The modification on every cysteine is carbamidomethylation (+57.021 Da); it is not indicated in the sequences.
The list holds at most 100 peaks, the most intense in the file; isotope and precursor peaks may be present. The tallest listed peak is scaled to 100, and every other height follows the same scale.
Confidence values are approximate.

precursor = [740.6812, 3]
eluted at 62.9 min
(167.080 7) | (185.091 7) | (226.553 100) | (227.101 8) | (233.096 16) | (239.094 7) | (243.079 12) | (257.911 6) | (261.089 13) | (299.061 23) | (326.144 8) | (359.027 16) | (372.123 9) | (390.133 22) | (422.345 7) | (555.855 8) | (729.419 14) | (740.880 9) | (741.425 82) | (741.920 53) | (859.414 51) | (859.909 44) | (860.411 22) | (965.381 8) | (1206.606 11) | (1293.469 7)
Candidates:
1. EMEIPGGNWGGAYEPEKVEK (confidence 90%)
Mods: none
Calculated monoisotopic mass: 2219.0205 Da
Precursor mass error: +0.6 ppm
Intensity explained: 40%
Bond coverage: 5 of 19
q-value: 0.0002
Source protein: ABC-type transport system, substrate-binding protein (SAMN02745226_01746, A0A1M7T9A5)
Residues: 116-135
Observed mass: 2219.022 Da
Fragment ions: 729.419 y6 | 1206.606 y11 | 859.414 y16^2 | 261.089 b2 | 390.133 b3 | 243.079 b2-18 | 372.123 b3-18 | 233.096 a2 | 227.101 internal-EP | 326.144 internal-PGGN | 859.909 y16^2 M+1 | 860.411 y16^2 M+2

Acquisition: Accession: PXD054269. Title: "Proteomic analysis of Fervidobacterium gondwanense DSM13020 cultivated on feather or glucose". The sample analysed here came from Fervidobacterium gondwanense DSM 13020. Digestion: trypsin. The data come from Orbitrap Exploris 480.